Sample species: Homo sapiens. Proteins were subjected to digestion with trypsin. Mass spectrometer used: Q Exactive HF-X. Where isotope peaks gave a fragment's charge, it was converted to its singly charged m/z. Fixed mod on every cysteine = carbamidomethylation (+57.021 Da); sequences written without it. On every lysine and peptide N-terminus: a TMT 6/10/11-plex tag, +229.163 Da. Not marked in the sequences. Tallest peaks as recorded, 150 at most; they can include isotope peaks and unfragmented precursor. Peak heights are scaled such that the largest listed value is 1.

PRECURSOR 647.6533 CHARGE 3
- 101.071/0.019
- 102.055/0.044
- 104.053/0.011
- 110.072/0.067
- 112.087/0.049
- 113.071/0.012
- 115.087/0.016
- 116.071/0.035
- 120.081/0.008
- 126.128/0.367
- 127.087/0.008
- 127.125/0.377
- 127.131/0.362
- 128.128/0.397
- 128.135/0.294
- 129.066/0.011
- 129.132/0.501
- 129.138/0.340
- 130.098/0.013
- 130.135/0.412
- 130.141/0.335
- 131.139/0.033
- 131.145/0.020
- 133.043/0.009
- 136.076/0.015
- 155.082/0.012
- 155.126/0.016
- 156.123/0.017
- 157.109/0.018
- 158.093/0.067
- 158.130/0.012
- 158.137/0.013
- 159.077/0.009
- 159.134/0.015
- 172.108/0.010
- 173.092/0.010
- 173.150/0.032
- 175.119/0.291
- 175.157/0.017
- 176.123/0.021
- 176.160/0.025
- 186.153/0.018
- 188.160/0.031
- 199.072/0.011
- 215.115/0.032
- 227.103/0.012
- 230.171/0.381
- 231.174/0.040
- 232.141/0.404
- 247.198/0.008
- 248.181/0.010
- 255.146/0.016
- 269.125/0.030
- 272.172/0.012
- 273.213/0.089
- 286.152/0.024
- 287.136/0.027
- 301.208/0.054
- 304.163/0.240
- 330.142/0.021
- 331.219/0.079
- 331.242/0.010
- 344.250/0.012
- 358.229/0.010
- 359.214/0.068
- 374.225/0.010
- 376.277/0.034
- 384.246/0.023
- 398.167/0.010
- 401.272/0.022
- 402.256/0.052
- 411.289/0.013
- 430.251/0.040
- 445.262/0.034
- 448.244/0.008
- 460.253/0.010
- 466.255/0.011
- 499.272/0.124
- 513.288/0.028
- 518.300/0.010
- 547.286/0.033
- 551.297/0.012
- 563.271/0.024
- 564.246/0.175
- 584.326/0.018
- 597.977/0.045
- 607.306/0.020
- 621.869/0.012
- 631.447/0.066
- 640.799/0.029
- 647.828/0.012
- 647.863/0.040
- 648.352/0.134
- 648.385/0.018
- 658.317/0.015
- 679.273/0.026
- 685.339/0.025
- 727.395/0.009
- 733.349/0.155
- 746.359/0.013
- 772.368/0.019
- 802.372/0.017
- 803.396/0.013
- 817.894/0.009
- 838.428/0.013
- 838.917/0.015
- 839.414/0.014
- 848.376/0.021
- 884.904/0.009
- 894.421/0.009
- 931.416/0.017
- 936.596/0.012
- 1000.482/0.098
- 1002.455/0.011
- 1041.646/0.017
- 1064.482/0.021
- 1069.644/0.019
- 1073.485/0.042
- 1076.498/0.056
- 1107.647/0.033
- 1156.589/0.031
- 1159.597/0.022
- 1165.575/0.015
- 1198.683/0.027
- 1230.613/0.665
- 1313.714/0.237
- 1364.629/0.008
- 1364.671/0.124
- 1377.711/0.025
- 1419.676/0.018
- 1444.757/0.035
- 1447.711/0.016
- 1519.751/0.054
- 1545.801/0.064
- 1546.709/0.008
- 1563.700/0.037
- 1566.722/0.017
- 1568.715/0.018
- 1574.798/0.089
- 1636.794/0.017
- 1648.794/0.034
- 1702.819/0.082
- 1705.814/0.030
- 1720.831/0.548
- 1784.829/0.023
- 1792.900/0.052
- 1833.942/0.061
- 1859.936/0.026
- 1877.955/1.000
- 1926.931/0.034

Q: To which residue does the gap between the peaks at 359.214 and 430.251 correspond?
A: The gap is 71.037, which matches alanine (A), residue mass 71.037.

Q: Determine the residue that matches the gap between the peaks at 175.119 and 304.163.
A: The gap is 129.044, which matches glutamate (E), residue mass 129.043.

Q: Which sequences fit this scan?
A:
1) EAM[Oxidation]AQKEDMEER - confident, 99%

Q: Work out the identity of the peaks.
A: 175.119 y1, 304.163 y2, 564.246 y4, 679.273 y5, 1165.575 y7, 1364.671 y9, 359.214 b1, 430.251 b2, 1377.711 b8, 157.109 y1-H2O, 158.093 y1-NH3, 286.152 y2-H2O, 287.136 y2-NH3, 1447.711 y10-CH4SO, 513.288 b3-CH4SO, 584.326 b4-CH4SO, 1069.644 b6-CH4SO, 1198.683 b7-CH4SO, 1313.714 b8-CH4SO, 1444.757 b9-CH4SO, 331.219 a1, 402.256 a2, 101.071 immonium Q, 102.055 immonium E, 104.053 immonium M, 112.087 immonium R-NH3, 230.171 intact tag, 126.128 reporter, 127.125 reporter, 127.131 reporter, 128.128 reporter, 128.135 reporter, 129.132 reporter, 129.138 reporter, 130.135 reporter, 130.141 reporter, 131.139 reporter, 131.145 reporter, 176.123 y1 iso1, 231.174 intact tag iso1

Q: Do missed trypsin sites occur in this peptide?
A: The sequence shows 1: after K6.

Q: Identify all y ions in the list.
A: y1, y2, y4, y5, y7 and y9.

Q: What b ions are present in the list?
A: b1, b2 and b8.